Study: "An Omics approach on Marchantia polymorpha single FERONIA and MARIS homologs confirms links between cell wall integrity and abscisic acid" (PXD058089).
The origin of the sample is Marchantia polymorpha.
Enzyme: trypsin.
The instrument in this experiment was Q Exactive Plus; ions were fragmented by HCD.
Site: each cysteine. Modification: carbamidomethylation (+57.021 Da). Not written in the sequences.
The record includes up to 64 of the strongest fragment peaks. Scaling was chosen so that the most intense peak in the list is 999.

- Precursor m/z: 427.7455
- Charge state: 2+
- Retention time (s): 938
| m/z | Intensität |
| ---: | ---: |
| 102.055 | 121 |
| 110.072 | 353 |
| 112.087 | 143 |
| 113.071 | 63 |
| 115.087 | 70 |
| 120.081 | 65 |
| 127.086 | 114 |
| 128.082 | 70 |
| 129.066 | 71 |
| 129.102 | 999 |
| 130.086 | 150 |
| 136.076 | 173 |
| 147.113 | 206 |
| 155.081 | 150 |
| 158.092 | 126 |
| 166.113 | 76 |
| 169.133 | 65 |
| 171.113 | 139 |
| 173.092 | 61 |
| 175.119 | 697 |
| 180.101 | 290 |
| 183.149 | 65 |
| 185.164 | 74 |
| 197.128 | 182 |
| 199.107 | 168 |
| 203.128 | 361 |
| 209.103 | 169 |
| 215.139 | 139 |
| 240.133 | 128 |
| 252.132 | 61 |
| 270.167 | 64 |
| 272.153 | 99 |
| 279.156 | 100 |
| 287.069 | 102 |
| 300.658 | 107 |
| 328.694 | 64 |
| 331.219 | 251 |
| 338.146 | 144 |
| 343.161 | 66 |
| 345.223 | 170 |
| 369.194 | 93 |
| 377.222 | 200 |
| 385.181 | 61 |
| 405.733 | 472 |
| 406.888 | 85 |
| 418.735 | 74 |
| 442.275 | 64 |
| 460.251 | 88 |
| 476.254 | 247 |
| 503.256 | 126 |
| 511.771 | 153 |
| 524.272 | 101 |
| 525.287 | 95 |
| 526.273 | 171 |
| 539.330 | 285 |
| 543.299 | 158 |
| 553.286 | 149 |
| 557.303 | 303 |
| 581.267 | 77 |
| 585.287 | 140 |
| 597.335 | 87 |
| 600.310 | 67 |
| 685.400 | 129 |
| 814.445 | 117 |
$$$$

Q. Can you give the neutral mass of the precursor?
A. Neutral mass: 853.476 Da; formula: (m/z − 1.00728) × 2.

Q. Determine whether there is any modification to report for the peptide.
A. No, nothing to report.

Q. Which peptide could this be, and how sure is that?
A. TPLPDRR (very high, 98%)

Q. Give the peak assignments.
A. 175.119 y1; 331.219 y2; 543.299 y4; 272.153 y4 2+; 328.694 y5 2+; 377.222 y6 2+; 199.107 b2; 524.272 b5; 158.092 y1-NH3; 525.287 y4-H2O; 526.273 y4-NH3; 171.113 a2; 112.087 imm R-NH3
Probable second peptide in the scan: LM(+15.99)AHEKPDVAR, charge 3, m/z 428.22; its peaks: 345.223 y3; 460.251 y4; 557.303 y5; 685.400 y6; 814.445 y7